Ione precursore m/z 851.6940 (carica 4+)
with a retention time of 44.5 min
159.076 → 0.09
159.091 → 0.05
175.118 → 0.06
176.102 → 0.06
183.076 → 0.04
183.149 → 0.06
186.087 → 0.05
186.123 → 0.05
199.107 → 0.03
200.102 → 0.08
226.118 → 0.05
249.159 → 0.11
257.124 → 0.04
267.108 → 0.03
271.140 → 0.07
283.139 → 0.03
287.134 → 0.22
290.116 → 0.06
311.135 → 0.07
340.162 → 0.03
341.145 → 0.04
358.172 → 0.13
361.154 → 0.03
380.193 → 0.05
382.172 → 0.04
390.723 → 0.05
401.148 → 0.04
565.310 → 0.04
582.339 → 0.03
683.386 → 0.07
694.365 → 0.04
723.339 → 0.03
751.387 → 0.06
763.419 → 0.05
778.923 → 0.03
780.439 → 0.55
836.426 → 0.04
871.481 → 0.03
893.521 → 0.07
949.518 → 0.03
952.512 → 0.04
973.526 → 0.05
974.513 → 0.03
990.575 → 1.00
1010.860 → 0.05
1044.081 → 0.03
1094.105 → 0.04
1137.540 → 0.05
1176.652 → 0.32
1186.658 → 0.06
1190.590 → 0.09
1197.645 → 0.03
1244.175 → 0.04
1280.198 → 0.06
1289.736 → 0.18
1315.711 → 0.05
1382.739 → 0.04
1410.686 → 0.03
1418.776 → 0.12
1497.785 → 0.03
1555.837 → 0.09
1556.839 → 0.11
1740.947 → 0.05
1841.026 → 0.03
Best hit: TGQAQAAM(+15.99)AADGKTFVVGKHELWPIPTFFIR, 99%
Mods: oxidation on M8 | Molecular formula: C157H239N41O42S | Monoisotopic mass: 3402.7547 Da | Precursor mass error: -2.3 ppm | Bonds covered: 17 of 30 | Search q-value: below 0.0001 | Neutral mass: 3402.747 Da | Order not shown by the fragments: T1-G2, Q5-A10, G12-K13, T14-V17, G18-K19, F28-I30
Annotated peaks:
990.575 → y8
780.439 → y6
1176.652 → y9
287.134 → b3
1289.736 → y10
358.172 → b4
1418.776 → y11
1556.839 → y12 isotope
1555.837 → y12
159.076 → b2
200.102 → internal QA
893.521 → y7
271.140 → internal AQA
683.386 → y5
290.116 → internal AAM(+15.99)
175.118 → y1
1186.658 → y20++
1740.947 → y14
159.091 → imm W
186.123 → internal GK
186.087 → internal GQ
390.723 → y6++
380.193 → internal HEL
565.310 → y4-NH3
1094.105 → y18++
1244.175 → y21++
257.124 → internal GQA
341.145 → b4-NH3
582.339 → y4
361.154 → internal AAM(+15.99)A
199.107 → internal PT
267.108 → internal HE
340.162 → b4-H2O

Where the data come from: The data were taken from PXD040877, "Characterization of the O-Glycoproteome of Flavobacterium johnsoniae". The sample originates from Flavobacterium johnsoniae UW101. The sample: strain: UW101; extract: SDS-PAGE gel bands, trypsin digest. Proteolysis was carried out with trypsin. Instrument of acquisition: Orbitrap Fusion Lumos.